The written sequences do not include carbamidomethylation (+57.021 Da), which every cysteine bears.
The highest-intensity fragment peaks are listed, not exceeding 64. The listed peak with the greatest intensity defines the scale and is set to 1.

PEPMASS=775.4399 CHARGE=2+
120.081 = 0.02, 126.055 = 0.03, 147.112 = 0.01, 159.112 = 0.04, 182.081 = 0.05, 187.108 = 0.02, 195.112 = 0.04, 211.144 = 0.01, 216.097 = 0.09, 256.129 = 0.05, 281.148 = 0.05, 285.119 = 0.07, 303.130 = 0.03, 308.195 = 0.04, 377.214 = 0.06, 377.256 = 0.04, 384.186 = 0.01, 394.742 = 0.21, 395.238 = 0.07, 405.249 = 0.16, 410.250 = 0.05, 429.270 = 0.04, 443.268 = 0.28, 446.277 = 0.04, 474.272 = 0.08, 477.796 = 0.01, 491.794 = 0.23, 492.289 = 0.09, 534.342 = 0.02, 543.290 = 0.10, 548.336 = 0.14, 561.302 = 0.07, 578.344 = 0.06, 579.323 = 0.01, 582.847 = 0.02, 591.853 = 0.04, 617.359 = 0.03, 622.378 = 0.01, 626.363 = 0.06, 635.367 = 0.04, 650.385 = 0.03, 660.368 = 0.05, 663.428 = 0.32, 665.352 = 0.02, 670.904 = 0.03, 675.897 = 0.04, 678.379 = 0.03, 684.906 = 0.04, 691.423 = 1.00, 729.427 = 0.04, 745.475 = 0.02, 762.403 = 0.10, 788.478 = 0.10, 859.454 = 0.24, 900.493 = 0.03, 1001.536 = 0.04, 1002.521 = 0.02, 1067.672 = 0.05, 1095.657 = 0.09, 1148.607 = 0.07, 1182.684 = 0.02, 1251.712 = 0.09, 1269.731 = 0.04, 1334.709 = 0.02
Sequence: GPVRPAIPPPLSSVY
Match confidence: near certain, 99%
Modified residues: none
Elemental formula: C73H116N18O19
Theoretical neutral mass: 1548.8664 Da
Explained intensity: 73%
Protein: Serine/threonine-protein kinase Nek8 (Nek8, Q91ZR4)
Position in protein: 307-321
Specificity: one end was not made by the enzyme
Ion assignments: 691.423 b7; 663.428 a7; 443.268 b9++; 859.454 y8; 491.794 b10++; 394.742 b8++; 405.249 int. IPPP; 548.336 b11++; 788.478 b8; 762.403 y7; 1251.712 b13-H2O; 1095.657 b11; 578.344 b6; 626.363 b13-H2O++; 410.250 b4; 281.148 y2; 1067.672 a11; 182.081 y1; 635.367 b13++; 675.897 b14-H2O++; 159.112 int. SV-CO; 1269.731 b13; 195.112 int. PP; 684.906 b14++; 591.853 b12++; 308.195 int. IPP; 665.352 y6; 187.108 int. SV; 582.847 b12-H2O++; 1182.684 b12; 211.144 int. IP

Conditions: In terms of species, the sample is from Mus musculus. The sample: strain: Pkd1 flox/flox; Pax8rtTA; TetOCre; material: primary kidney cell culture; extract: anti-Anks3 immunoprecipitate, 75 kDa gel band. Cleaved with trypsin. Acquisition was done on Q Exactive Plus.